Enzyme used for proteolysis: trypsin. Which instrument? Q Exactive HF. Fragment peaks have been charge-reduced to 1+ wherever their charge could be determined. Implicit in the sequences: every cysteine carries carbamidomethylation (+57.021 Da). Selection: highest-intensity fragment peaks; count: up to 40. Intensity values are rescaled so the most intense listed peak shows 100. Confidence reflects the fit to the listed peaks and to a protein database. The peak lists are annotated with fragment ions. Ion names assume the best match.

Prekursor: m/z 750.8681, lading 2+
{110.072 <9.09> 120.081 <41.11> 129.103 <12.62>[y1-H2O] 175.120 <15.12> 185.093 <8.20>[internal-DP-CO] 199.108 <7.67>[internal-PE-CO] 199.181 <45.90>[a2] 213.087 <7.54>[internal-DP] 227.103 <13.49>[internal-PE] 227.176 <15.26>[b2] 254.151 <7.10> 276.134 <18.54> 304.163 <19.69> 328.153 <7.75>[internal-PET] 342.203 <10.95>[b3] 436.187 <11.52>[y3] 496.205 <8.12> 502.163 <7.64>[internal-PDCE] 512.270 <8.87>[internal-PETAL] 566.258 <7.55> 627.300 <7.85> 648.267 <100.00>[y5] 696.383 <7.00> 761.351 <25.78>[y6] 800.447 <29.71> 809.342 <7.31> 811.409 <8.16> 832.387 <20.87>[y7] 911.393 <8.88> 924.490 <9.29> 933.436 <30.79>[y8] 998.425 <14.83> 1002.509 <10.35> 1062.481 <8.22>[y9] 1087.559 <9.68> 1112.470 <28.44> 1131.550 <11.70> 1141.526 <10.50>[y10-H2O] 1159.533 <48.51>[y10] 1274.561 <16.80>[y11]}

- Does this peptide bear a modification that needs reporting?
  No, nothing to report.

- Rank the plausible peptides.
  1) LIDPETALPDCEK - 0.99

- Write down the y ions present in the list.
  y3, y5, y6, y7, y8, y9, y10 and y11.

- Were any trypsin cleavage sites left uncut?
  The peptide contains none.